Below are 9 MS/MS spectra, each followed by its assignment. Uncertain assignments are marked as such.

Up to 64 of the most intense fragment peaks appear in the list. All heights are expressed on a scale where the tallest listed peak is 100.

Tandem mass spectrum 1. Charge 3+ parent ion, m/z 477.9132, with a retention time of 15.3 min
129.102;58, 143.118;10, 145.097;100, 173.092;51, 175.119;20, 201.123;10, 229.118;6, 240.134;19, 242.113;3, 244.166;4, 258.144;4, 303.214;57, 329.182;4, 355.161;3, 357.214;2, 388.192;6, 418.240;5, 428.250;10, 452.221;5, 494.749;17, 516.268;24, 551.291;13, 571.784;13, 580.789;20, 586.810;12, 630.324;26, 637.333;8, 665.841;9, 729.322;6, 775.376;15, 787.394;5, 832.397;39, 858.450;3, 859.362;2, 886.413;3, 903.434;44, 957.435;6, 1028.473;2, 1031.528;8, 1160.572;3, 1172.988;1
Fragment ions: 145.097 a2; 173.092 b2; 175.119 y1; 201.123 int. VE-28; 229.118 int. VE; 240.134 int. EK-18; 244.166 a3; 258.144 int. EK; 303.214 y2; 329.182 b7(2+); 355.161 int. AGPE; 357.214 int. VEK; 388.192 y6(2+); 418.240 y3; 428.250 int. AVEK; 452.221 y8(2+); 516.268 y9(2+); 571.784 y10-18(2+); 580.789 y10(2+); 630.324 y11(2+); 665.841 y12(2+); 775.376 y6; 832.397 y7; 886.413 y8-17; 903.434 y8; 1031.528 y9; 1160.572 y10
Possible peptides: {"TAVEKAGPEMDKR": "firm"}
Precursor error: -0.7 ppm
Bond coverage: 10 of 12
Protein: CCR4-NOT transcription complex subunit 1 (CNOT1, A5YKK6)
Residues: 1510-1522
Order not shown by the fragments: P8-M10

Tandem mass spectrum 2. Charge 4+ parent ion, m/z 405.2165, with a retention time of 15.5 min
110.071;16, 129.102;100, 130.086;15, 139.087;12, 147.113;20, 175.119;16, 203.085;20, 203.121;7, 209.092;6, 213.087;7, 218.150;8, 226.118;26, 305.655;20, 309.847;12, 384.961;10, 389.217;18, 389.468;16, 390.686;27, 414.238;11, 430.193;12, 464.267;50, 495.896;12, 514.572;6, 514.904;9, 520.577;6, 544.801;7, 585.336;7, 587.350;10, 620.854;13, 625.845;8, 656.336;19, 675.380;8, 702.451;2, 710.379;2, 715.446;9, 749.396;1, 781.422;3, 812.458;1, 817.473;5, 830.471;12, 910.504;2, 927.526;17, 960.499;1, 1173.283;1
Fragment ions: 129.102 y1-18; 130.086 y1-17; 147.113 y1; 218.150 y2; 309.847 y8(3+); 389.217 precursor-64(4+); 389.468 precursor-64(4+) M+1; 414.238 y11(3+); 464.267 y8(2+); 585.336 y10(2+); 587.350 y5; 620.854 y11(2+); 710.379 int. PDKIQQ; 715.446 y6; 812.458 y7-18; 830.471 y7; 910.504 y8-17; 927.526 y8
Possible peptides: {"M(+15.99)MVANKPDKIQQAK": "tentative", "MM(+15.99)VANKPDKIQQAK": "tentative"}
Protein: Sorting nexin-2 (SNX2, O60749)
Residues: 434-447

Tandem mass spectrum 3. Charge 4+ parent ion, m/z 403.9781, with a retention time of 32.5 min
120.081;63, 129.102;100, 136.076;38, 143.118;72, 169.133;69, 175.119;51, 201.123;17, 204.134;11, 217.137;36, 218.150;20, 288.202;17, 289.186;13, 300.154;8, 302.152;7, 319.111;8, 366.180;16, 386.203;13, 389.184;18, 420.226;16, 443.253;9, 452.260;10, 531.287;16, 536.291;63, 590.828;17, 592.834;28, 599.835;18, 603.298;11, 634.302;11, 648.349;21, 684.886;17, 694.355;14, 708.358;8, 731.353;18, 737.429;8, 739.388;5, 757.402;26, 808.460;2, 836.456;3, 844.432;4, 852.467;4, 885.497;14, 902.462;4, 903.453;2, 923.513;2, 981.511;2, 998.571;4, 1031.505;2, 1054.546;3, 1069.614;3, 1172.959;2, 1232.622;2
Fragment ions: 129.102 y1-18; 201.123 y2-17; 217.137 a2; 218.150 y2; 289.186 y3; 300.154 int. GLE; 302.152 b3; 420.226 y4; 443.253 y8(2+); 590.828 y11-18(2+); 599.835 y11(2+); 684.886 y13(2+); 739.388 y7-18; 757.402 y7; 885.497 y8; 998.571 y9; 1069.614 y10
Possible peptides: {"LMGLEALKSHIMAAK": "firm"}
Precursor error: -0.5 ppm
Bond coverage: 10 of 14
Protein: T-complex protein 1 subunit epsilon (CCT5, P48643)
Residues: 28-42
Order not shown by the fragments: L1-M2, S9-I11, A14-K15

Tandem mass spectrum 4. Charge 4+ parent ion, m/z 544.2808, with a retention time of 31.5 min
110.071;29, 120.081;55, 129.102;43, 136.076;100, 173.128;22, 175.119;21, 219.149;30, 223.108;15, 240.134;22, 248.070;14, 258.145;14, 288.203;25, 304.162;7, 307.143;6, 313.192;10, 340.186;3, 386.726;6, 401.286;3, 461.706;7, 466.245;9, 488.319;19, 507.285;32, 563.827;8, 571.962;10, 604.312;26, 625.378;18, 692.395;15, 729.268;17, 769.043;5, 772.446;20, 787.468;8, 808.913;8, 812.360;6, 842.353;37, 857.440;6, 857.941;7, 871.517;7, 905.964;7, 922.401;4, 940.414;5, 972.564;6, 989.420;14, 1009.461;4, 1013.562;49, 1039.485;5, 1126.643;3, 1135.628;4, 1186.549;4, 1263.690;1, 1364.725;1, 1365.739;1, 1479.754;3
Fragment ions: 110.071 H immonium; 120.081 F immonium; 136.076 Y immonium; 175.119 y1; 223.108 a2; 288.203 y2; 313.192 y5(2+); 386.726 y6(2+); 401.286 y3; 488.319 y4; 571.962 y14(3+); 604.312 y15(3+); 625.378 y5; 772.446 y6; 808.913 y13(2+); 857.440 y14(2+); 857.941 y14(2+) M+1; 871.517 y7; 905.964 y15(2+); 972.564 y8; 1039.485 b9; 1135.628 y9; 1263.690 y10; 1364.725 y11; 1365.739 y11 M+1; 1479.754 y12
Possible peptides: {"YSIPPHDTQYTVFHSLIR": "firm"}
Precursor error: -0.7 ppm
Bond coverage: 15 of 17
Protein: Cyclin-G-associated kinase (GAK, O14976)
Residues: 276-293
Order not shown by the fragments: Y1-I3

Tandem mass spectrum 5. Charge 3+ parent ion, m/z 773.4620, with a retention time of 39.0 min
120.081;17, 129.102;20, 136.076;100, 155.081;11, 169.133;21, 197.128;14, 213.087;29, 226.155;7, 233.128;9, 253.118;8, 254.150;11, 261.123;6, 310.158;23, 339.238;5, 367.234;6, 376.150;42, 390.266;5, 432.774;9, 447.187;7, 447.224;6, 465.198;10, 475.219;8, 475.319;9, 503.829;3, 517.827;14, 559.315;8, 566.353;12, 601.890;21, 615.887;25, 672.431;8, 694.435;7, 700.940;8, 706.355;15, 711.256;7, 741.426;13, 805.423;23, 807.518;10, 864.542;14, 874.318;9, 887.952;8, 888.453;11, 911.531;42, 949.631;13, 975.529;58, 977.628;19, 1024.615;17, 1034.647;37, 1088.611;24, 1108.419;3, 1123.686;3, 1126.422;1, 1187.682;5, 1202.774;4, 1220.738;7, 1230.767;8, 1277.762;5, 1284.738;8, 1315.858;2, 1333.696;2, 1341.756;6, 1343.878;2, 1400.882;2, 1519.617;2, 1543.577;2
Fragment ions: 129.102 y1-18; 136.076 Y immonium; 367.234 int. PVAV; 566.353 y10(2+); 615.887 y11(2+); 700.940 y13(2+); 1088.611 b10; 1187.682 b11; 1230.767 y11; 1400.882 y13
Possible peptides: {"KLSKYSNPVAVIITQLTITTK": "tentative"}

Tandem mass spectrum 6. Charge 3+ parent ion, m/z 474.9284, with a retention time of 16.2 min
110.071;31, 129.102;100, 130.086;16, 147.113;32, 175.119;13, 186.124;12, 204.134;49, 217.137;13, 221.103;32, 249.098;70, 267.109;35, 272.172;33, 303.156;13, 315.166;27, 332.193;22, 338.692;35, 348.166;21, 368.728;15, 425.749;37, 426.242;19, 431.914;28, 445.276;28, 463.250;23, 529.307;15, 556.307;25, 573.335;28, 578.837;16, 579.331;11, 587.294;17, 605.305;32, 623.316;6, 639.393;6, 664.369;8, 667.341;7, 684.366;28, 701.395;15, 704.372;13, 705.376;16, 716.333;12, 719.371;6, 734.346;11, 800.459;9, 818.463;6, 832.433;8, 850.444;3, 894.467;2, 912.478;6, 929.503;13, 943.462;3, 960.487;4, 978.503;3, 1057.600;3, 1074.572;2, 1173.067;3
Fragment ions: 110.071 H immonium; 129.102 y1-18; 130.086 y1-17; 147.113 y1; 186.124 y2-18; 204.134 y2; 249.098 b2-18; 267.109 b2; 303.156 b5-18(2+); 315.166 y3-17; 332.193 y3; 348.166 b3-18; 431.914 y11(3+); 445.276 y4; 529.307 y9(2+); 556.307 y5-17; 573.335 y5; 578.837 y10(2+); 605.305 b5-18; 623.316 b5; 684.366 y6-17; 701.395 y6; 704.372 b6-18; 800.459 y7; 832.433 b7-18; 850.444 b7; 912.478 y8-17; 929.503 y8; 960.487 b8-18; 978.503 b8; 1057.600 y9
Possible peptides: {"EHVKEVQQLQGK": "firm"}
Precursor error: +0.5 ppm
Bond coverage: 11 of 11
Protein: Ribosome-binding protein 1 (RRBP1, Q9P2E9)
Residues: 768-779
Order not shown by the fragments: none

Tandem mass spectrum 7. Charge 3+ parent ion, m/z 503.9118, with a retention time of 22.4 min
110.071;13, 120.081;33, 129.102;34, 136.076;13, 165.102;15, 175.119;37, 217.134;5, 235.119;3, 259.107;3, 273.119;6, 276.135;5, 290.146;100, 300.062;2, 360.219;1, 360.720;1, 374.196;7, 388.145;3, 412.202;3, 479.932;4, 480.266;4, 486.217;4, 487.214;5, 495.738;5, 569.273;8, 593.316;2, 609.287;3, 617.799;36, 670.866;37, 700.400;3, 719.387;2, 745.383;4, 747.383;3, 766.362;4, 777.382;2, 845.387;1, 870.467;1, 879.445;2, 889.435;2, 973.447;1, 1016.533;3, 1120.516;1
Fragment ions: 120.081 F immonium; 175.119 y1; 259.107 b2-17; 273.119 int. SGQ; 276.135 b2; 374.196 y7(2+); 388.145 int. QDGS; 412.202 y11(3+); 495.738 y9(2+); 569.273 y10(2+); 609.287 y11-17(2+); 617.799 y11(2+); 747.383 y7; 845.387 y8-17; 973.447 y9-17; 1120.516 y10-17
Possible peptides: {"FQPFQDGSSGQRR": "good"}
Precursor error: +1.0 ppm
Bond coverage: 5 of 12
Protein: MMS19 nucleotide excision repair protein homolog (MMS19, Q96T76)
Residues: 701-713
Order not shown by the fragments: F1-Q2, Q5-D6, G7-R12

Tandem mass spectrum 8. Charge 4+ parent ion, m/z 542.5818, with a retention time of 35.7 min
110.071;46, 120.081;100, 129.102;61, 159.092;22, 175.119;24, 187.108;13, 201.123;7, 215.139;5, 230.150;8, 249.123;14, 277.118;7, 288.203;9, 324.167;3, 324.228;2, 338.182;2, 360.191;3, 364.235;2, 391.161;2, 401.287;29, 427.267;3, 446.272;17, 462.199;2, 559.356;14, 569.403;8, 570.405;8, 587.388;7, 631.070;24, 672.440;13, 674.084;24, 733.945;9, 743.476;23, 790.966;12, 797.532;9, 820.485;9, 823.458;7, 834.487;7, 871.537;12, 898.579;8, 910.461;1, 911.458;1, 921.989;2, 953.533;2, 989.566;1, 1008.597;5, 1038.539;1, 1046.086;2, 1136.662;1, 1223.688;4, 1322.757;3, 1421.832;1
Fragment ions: 120.081 F immonium; 175.119 y1; 187.108 int. SV; 201.123 int. IS; 249.123 a2; 277.118 b2; 288.203 y2; 324.228 int. PLL; 401.287 y3; 587.388 y5; 631.070 y16(3+); 674.084 y17(3+); 733.945 b12(2+); 790.966 b13(2+); 834.487 b14(2+); 1223.688 b10-17
Possible peptides: {"FEQLISRRPLLLNSVLLR": "good"}
Precursor error: -0.9 ppm
Bond coverage: 8 of 17
Protein: Pre-mRNA-splicing factor SYF1 (XAB2, Q9HCS7)
Residues: 334-351
Order not shown by the fragments: Q3-L12

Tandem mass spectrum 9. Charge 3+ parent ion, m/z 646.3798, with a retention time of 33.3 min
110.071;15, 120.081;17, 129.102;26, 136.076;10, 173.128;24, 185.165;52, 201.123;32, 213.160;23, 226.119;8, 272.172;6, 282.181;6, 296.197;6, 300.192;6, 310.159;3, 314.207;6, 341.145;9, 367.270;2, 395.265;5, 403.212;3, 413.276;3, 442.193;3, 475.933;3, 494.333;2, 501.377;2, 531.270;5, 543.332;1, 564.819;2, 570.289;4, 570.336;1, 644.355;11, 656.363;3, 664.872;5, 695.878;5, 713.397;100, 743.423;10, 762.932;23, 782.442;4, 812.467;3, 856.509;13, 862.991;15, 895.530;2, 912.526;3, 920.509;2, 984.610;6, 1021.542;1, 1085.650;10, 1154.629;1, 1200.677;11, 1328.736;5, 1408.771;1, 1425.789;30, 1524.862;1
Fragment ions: 173.128 int. VT-28; 185.165 a2; 201.123 int. VT; 213.160 b2; 226.119 int. PQ; 272.172 y2; 282.181 int. VTV-18; 296.197 b3-18; 300.192 int. VTV; 314.207 b3; 341.145 int. PQD; 395.265 b4-18; 403.212 y3; 413.276 b4; 442.193 int. PQDT; 494.333 b5-18; 531.270 y4; 543.332 y9(2+); 570.289 int. PQDTK; 644.355 y5; 656.363 y11-17(2+); 664.872 y11(2+); 713.397 y12(2+); 743.423 y6; 762.932 y13(2+); 812.467 y14(2+); 856.509 y7; 862.991 y15(2+); 912.526 y16(2+); 984.610 y8; 1085.650 y9; 1200.677 y10; 1328.736 y11; 1408.771 y12-17; 1425.789 y12; 1524.862 y13
Possible peptides: {"IVTVVPQDTKLVLQMPR": "firm"}
Precursor error: -0.2 ppm
Bond coverage: 15 of 16
Protein: Elongator complex protein 1 (ELP1, O95163)
Residues: 697-713
Order not shown by the fragments: P16-R17

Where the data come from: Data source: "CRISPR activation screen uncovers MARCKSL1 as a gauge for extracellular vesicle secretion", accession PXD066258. Organism of origin: Homo sapiens. The study asks how cells balance plasma membrane budding and late endosome fusion in extracellular vesicle release, following up a CRISPRa screen that identified MARCKSL1 as a regulator of CD63 surface display. These runs are gel bands from TurboID proximity biotinylation pull-downs used to find MARCKSL1 interaction partners in human cells. Peptides were generated by digestion with trypsin. Method used for fragmentation: HCD.